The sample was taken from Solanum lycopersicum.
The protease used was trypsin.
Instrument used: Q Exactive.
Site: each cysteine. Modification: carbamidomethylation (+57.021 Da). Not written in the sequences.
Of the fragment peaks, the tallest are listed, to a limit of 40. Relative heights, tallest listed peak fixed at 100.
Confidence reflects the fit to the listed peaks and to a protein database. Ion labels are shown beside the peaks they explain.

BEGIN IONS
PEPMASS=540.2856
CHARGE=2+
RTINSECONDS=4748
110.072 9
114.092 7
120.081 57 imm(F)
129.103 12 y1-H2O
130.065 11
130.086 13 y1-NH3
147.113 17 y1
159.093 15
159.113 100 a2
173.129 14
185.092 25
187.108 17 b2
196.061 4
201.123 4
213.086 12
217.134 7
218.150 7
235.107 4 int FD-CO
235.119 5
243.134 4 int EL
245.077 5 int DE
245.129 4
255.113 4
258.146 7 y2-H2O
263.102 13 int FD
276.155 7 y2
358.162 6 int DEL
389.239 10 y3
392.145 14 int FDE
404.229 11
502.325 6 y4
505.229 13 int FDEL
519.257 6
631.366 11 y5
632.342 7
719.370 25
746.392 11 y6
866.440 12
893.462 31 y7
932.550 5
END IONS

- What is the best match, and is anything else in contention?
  {"SVFDELLEK": "99%"}

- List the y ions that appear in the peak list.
  y1, y2, y3, y4, y5, y6 and y7.